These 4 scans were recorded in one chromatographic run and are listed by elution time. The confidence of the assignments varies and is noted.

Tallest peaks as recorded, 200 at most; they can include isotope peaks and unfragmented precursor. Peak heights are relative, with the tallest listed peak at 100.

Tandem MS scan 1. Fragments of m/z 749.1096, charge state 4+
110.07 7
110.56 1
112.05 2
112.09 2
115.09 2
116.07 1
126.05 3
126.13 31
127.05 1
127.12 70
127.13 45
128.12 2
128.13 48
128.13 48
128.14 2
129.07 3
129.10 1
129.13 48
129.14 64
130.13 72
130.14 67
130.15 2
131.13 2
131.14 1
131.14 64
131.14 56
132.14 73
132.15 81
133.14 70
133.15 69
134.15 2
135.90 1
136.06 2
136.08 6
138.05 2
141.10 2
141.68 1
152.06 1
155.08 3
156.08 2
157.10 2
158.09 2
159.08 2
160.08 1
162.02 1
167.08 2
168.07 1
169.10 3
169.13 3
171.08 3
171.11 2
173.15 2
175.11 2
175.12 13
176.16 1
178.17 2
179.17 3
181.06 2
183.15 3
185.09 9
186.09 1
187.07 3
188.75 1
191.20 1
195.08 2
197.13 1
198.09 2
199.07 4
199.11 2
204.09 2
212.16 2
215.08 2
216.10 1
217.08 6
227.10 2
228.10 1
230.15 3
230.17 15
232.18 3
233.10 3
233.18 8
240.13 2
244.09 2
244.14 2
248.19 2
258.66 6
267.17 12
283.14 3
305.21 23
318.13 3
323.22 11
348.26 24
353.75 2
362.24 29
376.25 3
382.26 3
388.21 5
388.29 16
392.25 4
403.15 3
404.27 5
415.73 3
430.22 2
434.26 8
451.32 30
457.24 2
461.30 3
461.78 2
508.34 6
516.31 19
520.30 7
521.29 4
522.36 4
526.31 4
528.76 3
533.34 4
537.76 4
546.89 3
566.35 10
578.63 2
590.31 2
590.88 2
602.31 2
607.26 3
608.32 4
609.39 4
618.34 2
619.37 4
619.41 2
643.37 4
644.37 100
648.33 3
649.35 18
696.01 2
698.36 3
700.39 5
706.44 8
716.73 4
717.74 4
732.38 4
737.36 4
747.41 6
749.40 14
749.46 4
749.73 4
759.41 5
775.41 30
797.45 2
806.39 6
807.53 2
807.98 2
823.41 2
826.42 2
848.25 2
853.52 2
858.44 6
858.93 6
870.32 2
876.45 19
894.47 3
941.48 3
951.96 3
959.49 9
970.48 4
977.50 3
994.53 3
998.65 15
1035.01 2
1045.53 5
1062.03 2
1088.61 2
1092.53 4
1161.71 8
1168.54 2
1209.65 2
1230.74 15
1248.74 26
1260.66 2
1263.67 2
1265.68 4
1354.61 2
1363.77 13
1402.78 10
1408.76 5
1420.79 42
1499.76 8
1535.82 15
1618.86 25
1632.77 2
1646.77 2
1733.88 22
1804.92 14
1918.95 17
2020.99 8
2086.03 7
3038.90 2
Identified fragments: 126.13 reporter, 127.12 reporter, 127.13 reporter, 128.12 reporter, 128.13 reporter, 128.13 reporter, 128.14 reporter, 129.13 reporter, 129.14 reporter, 130.13 reporter, 130.14 reporter, 130.15 reporter, 131.13 reporter, 131.14 reporter, 131.14 reporter, 131.14 reporter, 132.14 reporter, 132.15 reporter, 133.14 reporter, 133.15 reporter, 134.15 reporter, 136.08 Y immonium, 155.08 int PG, 158.09 int GQ-CO, 159.08 int AD-CO, 186.09 int GQ, 187.07 int AD, 198.09 int TN-H2O, 199.07 int DT-H2O, 215.08 int MT-H2O, 216.10 int TN, 217.08 int DT, 233.10 int MT, 283.14 int PGQ, 305.21 cleaved tag, 362.24 b1, 403.15 int ADTD, 451.32 y1, 516.31 b3, 566.35 y2, 644.37 b4, 747.41 a5, 759.41 y8-H3PO4++, 775.41 b5, 858.44 b6-H2O, 876.45 b6, 951.96 y11++, 959.49 b7-H2O, 977.50 b7, 998.65 y3, 1161.71 y4, 1230.74 y5-H3PO4, 1402.78 y7-H3PO4, 1618.86 y9-H3PO4, 1733.88 y10-H3PO4, 1804.92 y11-H3PO4, 1918.95 y12-H3PO4
Candidates, best first: {"(+304.21)-GPGQMTTNADTDGDS(+79.97)YK(+304.21)DK(+304.21)": 0.80, "(+304.21)-GPGQMTTNADT(+79.97)DGDSYK(+304.21)DK(+304.21)": 0.10}
These differ only in where the modification sits.

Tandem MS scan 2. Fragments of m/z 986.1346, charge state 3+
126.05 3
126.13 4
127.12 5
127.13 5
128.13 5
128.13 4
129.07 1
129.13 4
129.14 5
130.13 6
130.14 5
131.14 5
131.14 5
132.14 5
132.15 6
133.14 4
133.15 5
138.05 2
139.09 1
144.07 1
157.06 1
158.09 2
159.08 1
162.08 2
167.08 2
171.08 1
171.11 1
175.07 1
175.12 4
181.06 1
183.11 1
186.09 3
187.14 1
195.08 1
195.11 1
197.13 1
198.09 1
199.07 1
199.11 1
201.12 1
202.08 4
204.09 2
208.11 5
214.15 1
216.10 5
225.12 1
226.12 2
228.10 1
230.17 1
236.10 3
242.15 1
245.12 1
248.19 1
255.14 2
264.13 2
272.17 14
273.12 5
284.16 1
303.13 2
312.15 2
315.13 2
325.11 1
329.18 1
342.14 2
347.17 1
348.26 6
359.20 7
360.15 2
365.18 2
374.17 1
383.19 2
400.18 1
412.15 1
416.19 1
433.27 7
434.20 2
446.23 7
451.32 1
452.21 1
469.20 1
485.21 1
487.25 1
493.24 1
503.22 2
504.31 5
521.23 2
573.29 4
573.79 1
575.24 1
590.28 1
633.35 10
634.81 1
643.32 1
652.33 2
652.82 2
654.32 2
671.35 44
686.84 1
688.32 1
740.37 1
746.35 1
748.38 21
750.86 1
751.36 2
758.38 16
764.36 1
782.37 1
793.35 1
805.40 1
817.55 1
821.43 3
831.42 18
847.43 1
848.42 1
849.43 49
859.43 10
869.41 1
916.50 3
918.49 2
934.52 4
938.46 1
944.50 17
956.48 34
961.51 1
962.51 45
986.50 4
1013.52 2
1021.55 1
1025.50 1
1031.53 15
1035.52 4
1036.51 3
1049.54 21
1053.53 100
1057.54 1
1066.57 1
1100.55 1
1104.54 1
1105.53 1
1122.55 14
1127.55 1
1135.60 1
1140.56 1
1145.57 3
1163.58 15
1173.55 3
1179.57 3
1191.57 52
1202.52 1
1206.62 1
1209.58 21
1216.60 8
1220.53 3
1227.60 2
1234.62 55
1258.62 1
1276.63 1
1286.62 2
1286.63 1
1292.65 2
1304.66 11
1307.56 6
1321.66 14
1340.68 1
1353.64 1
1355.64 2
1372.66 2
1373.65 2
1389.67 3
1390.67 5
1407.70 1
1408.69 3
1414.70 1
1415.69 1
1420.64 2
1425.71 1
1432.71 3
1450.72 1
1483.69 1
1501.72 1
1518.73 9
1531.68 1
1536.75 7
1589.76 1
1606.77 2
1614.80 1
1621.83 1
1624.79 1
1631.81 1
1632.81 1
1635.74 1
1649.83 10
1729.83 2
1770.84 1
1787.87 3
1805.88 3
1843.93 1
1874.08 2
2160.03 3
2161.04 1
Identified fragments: 126.13 reporter, 127.12 reporter, 127.13 reporter, 128.13 reporter, 128.13 reporter, 129.13 reporter, 129.14 reporter, 130.13 reporter, 130.14 reporter, 131.14 reporter, 131.14 reporter, 132.14 reporter, 132.15 reporter, 133.14 reporter, 133.15 reporter, 157.06 int SS-H2O, 158.09 y1-NH3, 159.08 int AS, 171.11 int PT-CO, 175.07 int SS, 175.12 y1, 183.11 int IS-H2O, 186.09 int NA, 195.11 int PP, 198.09 int SQ-H2O, 199.11 int PT, 201.12 int IS, 202.08 int SN, 214.15 int QL-CO, 216.10 int SQ, 226.12 int PQ, 242.15 int QL, 255.14 y2-NH3, 272.17 y2, 273.12 int SNA, 303.13 int SSQ, 329.18 int SQL, 359.20 y3, 360.15 int SNAS, 374.17 int ASSQ, 383.19 int PPTS, 400.18 int SPQS, 433.27 b1, 446.23 y4, 504.31 b2, 633.35 b3, 654.32 y6-NH3, 671.35 y6, 740.37 y7-H2O, 748.38 b4, 758.38 y7, 821.43 a5, 831.42 b5-H2O, 848.42 y17-H3PO4++, 849.43 b5, 859.43 y8, 934.52 a6, 938.46 y9-H2O, 944.50 b6-H2O, 956.48 y9, 962.51 b6, 1021.55 a7, 1031.53 b7-H2O, 1035.52 y10-H2O, 1036.51 y10-NH3, 1049.54 b7, 1053.53 y10, 1122.55 y11-H3PO4, 1135.60 a8, 1145.57 b8-H2O, 1163.58 b8, 1202.52 y11-H2O, 1206.62 a9, 1209.58 y12-H3PO4, 1216.60 b9-H2O, 1220.53 y11, 1234.62 b9, 1307.56 y12, 1321.66 b10, 1390.67 b11-H2O, 1408.69 b11, 1420.64 y13, 1450.72 y14-H3PO4, 1518.73 b12-H2O, 1531.68 y14-NH3, 1536.75 b12, 1621.83 a13, 1624.79 y16-H3PO4, 1631.81 b13-H2O, 1632.81 b13-NH3, 1635.74 y15, 1649.83 b13, 1805.88 b15-H3PO4
Candidates, best first: {"(+304.21)-QAEDTISNASSQLSS(+79.97)PPTSPQSSPR": 0.99}

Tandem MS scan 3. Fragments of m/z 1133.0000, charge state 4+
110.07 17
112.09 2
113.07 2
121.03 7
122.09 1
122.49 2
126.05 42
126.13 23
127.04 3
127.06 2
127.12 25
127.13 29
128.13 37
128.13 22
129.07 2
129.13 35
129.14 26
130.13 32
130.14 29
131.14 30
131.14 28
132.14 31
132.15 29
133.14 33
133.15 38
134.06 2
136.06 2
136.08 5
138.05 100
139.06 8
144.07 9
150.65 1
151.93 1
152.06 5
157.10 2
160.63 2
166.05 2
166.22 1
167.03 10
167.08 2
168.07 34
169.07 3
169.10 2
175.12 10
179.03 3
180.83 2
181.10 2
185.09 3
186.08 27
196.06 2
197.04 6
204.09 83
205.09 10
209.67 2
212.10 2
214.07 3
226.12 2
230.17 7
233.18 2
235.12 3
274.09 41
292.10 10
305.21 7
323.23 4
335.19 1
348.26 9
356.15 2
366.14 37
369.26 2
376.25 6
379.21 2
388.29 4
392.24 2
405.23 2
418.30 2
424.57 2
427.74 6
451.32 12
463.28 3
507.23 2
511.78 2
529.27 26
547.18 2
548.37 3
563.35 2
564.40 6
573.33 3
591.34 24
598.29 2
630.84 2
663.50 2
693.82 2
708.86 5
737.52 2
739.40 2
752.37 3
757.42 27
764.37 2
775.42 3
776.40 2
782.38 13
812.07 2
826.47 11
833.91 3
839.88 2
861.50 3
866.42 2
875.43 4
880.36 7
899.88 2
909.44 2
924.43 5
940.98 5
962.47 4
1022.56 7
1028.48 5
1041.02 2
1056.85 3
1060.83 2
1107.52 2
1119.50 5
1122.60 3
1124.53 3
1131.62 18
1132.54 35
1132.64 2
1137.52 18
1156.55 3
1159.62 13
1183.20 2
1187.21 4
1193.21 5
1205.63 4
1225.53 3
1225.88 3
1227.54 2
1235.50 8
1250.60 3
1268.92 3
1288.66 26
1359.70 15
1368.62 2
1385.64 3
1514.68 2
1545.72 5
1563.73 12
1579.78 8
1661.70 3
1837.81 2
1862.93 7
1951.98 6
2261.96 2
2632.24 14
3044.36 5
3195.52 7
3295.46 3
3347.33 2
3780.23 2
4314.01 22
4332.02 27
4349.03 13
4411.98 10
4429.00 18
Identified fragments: 110.07 H immonium, 112.09 R-NH3 immonium, 126.13 reporter, 127.12 reporter, 127.13 reporter, 128.13 reporter, 128.13 reporter, 129.13 reporter, 129.14 reporter, 130.13 reporter, 130.14 reporter, 131.14 reporter, 131.14 reporter, 132.14 reporter, 132.15 reporter, 133.14 reporter, 133.15 reporter, 136.08 Y immonium, 175.12 y1, 305.21 cleaved tag, 348.26 a1, 356.15 int PEE, 376.25 b1, 463.28 b2, 529.27 y4, 563.35 a3, 573.33 b3-H2O, 591.34 b3, 598.29 y5-H3PO4, 693.82 b10++, 708.86 b12-H3PO4++, 757.42 b5-H3PO4, 782.38 y7-H3PO4, 833.91 b14-H3PO4++, 880.36 y7, 899.88 y15++, 940.98 b16-H3PO4++, 1022.56 b8-H3PO4, 1124.53 b19-NH3++, 1137.52 y10-H3PO4, 1159.62 b9-H3PO4, 1225.53 y33+++, 1225.88 y33+++ M+1, 1235.50 y10, 1250.60 y11-H3PO4, 1288.66 b10-H3PO4, 1359.70 b11-H3PO4, 1368.62 b10-H2O, 1385.64 b24-H3PO4++, 1563.73 y14-H3PO4, 1579.78 b13-H3PO4, 1661.70 y14, 1837.81 y33++, 1951.98 b17-H3PO4
Candidates, best first: {"(+304.21)-ASQPS(+79.97)PPAHEAGYSTLAQSYTSDHPSELPEEPSS(+79.97)PQER": 0.85, "(+304.21)-ASQPS(+79.97)PPAHEAGYSTLAQSYTSDHPSELPEEPS(+79.97)SPQER": 0.15}
These differ only in where the modification sits.

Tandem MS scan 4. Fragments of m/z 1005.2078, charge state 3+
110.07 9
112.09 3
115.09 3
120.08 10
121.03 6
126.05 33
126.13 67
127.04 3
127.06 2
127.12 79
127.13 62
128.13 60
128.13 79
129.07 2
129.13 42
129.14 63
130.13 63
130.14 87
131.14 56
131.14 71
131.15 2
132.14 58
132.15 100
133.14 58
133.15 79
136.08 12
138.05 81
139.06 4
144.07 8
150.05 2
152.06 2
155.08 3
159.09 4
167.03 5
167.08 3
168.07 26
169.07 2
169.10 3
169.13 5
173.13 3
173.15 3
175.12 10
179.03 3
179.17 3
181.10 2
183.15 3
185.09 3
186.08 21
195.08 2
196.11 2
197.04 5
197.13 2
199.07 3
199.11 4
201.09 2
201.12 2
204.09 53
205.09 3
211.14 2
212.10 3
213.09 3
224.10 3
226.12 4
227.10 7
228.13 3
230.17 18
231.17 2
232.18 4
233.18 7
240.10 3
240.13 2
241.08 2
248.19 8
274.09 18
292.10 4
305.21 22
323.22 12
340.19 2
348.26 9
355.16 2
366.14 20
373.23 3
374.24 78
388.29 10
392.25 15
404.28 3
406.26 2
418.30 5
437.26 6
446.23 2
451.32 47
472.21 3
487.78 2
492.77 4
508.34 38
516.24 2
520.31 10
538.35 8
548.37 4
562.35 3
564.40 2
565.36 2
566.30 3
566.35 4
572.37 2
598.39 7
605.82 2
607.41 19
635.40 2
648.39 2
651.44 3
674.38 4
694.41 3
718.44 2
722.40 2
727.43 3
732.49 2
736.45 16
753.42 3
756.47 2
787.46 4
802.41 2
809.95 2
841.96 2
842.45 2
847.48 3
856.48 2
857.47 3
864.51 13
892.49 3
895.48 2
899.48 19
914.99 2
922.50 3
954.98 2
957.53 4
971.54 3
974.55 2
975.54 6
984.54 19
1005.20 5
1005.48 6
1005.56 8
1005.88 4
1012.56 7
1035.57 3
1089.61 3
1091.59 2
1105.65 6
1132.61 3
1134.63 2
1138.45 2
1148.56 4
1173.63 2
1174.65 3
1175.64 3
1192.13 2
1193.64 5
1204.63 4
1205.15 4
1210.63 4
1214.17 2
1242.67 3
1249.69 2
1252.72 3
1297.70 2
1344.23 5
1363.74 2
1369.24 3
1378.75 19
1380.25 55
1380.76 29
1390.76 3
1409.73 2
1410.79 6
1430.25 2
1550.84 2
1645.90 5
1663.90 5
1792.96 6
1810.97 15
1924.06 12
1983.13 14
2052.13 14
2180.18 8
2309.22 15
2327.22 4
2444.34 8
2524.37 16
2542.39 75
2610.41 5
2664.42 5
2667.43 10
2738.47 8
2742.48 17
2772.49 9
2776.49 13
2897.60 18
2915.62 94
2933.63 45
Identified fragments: 112.09 R-NH3 immonium, 120.08 F immonium, 126.13 reporter, 127.12 reporter, 127.13 reporter, 128.13 reporter, 128.13 reporter, 129.13 reporter, 129.14 reporter, 130.13 reporter, 130.14 reporter, 131.14 reporter, 131.14 reporter, 131.15 reporter, 132.14 reporter, 132.15 reporter, 133.14 reporter, 133.15 reporter, 305.21 cleaved tag, 355.16 int PQE, 392.25 b1, 451.32 y1, 487.78 y6-H2O++, 508.34 y2, 607.41 y3, 718.44 y4-H2O, 736.45 y4, 753.42 b12-H3PO4++, 802.41 b12++, 847.48 y5-NH3, 864.51 y5, 954.98 b15++, 974.55 y6-H2O, 975.54 y6-NH3, 1005.20 parent+++, 1105.65 y7, 1214.17 y20-H3PO4++, 1252.72 y8, 1410.79 y10, 1663.90 b14-H3PO4, 1810.97 b15-H3PO4, 1924.06 b16-H3PO4, 2052.13 b17-H3PO4, 2180.18 b18-H3PO4, 2309.22 b19-H3PO4, 2524.37 y21-H3PO4
Candidates, best first: {"(+304.21)-SPPGS(+79.97)ARPQELVGTFIQQEVGK(+304.21)": 0.65, "(+304.21)-S(+79.97)PPGSARPQELVGTFIQQEVGK(+304.21)": 0.20}
These differ only in where the modification sits.

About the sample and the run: Sample from Rattus norvegicus. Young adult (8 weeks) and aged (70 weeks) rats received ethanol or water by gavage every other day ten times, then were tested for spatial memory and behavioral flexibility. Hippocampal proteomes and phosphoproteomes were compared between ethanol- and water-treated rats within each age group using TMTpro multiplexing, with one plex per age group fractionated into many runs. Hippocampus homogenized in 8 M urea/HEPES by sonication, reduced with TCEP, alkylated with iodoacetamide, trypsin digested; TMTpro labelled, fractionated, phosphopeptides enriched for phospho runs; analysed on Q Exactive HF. Experimental condition: material: hippocampus; time: aged (70 weeks old at start); extract: phosphopeptide enrichment; tmt mix: ethanol gavage and water gavage rats; fraction: 5. The peptides result from digestion with trypsin. Spectrometer: Q Exactive HF.